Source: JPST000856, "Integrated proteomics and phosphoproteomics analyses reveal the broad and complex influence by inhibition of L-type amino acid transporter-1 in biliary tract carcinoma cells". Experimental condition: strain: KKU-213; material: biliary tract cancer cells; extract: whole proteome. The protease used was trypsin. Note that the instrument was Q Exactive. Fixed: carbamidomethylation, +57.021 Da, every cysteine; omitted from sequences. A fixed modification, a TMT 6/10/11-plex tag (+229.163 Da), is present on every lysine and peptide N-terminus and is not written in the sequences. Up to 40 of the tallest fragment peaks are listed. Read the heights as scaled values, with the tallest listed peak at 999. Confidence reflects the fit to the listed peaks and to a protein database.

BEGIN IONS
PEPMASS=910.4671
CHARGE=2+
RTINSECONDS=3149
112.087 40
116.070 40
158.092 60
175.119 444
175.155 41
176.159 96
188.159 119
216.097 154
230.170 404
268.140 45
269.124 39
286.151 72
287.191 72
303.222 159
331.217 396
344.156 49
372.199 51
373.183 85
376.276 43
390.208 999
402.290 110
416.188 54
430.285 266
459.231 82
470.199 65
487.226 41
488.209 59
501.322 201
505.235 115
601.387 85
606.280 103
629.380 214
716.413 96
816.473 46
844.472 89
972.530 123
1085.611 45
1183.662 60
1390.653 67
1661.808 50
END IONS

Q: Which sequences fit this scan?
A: {"TVAQSQQLETN[Deamidated]SQR": "99%"}

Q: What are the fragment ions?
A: 175.119 (y1); 390.208 (y3); 505.235 (y4); 606.280 (y5); 1390.653 (y12); 331.217 (b1); 430.285 (b2); 501.322 (b3); 629.380 (b4); 716.413 (b5); 844.472 (b6); 972.530 (b7); 1085.611 (b8); 158.092 (y1-NH3); 286.151 (y2-NH3); 372.199 (y3-H2O); 373.183 (y3-NH3); 487.226 (y4-H2O); 488.209 (y4-NH3); 303.222 (a1); 402.290 (a2); 601.387 (a4); 816.473 (a6); 216.097 (internal QS); 344.156 (internal QSQ); 112.087 (Imm-R-NH3); 230.170 (intact tag)

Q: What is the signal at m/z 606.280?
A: For m/z 606.280, the assignment is y5: the last 5 residues (TNSQR), charge 1+.